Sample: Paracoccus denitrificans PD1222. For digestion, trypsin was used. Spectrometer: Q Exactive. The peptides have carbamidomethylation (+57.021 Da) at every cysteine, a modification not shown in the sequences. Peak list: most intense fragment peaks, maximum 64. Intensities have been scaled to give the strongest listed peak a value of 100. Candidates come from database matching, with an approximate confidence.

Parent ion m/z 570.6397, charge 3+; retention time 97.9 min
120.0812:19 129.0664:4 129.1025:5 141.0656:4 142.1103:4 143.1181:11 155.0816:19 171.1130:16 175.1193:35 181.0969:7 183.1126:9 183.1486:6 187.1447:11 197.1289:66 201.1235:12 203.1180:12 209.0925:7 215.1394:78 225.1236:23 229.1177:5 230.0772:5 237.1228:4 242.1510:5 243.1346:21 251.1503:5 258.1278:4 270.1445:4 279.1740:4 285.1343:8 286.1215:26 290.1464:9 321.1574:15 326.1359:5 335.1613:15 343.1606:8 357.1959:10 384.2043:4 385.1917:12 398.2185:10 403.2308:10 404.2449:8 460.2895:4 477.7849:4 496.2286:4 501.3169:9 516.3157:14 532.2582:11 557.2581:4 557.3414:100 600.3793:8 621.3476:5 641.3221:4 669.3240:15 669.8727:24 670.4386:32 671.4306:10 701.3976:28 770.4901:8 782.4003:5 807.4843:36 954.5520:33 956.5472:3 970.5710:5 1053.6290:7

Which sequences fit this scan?
ELEPGMVFHLPATLR
Probability correct: 99%

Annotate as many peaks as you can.
557.3414: y5; 215.1394: a2; 807.4843: y7; 175.1193: y1; 954.5520: y8; 286.1215: internal PGM; 669.8727: y12^2; 225.1236: b2-18; 243.1346: b2; 120.0812: imm F; 155.0816: internal PG; 669.3240: internal PGMVFH; 385.1917: internal PGMV; 532.2582: internal PGMVF; 398.2185: internal FHL; 404.2449: y7^2; 285.1343: internal FH; 1053.6290: y9; 621.3476: y11^2; 251.1503: internal HL; 279.1740: y5^2; 460.2895: y4; 384.2043: internal VFH; 270.1445: internal PAT; 477.7849: y8^2

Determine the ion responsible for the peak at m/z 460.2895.
m/z: 460.2895 | Ion: y4 | Description: the last 4 residues (ATLR), charge 1+

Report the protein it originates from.
Peptidase M24 (Pden_3436, A1B7L3), residues 350 to 364.

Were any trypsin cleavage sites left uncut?
The peptide contains none.

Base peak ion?
m/z 557.3414 = y5; the last 5 residues (PATLR), charge 1+.